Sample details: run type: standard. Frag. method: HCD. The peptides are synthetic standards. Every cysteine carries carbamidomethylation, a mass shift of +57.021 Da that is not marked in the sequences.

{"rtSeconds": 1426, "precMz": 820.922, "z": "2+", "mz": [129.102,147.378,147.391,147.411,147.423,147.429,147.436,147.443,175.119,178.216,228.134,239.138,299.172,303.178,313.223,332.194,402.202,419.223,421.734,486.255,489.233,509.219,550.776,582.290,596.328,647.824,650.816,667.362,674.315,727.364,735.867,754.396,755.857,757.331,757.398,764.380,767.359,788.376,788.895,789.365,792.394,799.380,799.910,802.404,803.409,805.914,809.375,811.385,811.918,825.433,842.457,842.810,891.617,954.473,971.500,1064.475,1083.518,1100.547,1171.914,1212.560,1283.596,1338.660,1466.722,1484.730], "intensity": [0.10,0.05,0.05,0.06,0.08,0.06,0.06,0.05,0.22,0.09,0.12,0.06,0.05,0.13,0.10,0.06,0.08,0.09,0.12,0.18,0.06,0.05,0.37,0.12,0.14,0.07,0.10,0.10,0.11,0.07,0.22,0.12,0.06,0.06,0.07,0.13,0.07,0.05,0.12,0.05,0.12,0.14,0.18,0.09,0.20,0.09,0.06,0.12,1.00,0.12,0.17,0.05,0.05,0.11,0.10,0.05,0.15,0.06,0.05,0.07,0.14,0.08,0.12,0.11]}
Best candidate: IGGLAEEEASAGPRGAR (99%)
Formula: C67H113N23O25
Cleavages seen: 9 of 16
Neutral mass: 1639.829 Da
Interpreted peaks:
175.119 y(1)
228.134 b(3)
299.172 int. GGLA
303.178 y(3)
421.734 y(9)^2
486.255 y(10)^2
550.776 y(11)^2
596.328 y(6)-NH3
650.816 y(13)^2
667.362 y(7)-NH3
735.867 y(15)^2
754.396 y(8)-NH3
764.380 y(16)^2
799.380 b(8)
811.918 precursor-H2O^2
825.433 y(9)-NH3
842.457 y(9)
954.473 y(10)-NH3
971.500 y(10)
1083.518 y(11)-NH3
1100.547 y(11)
1212.560 y(12)-NH3
1283.596 y(13)-NH3
1338.660 b(14)
1466.722 b(16)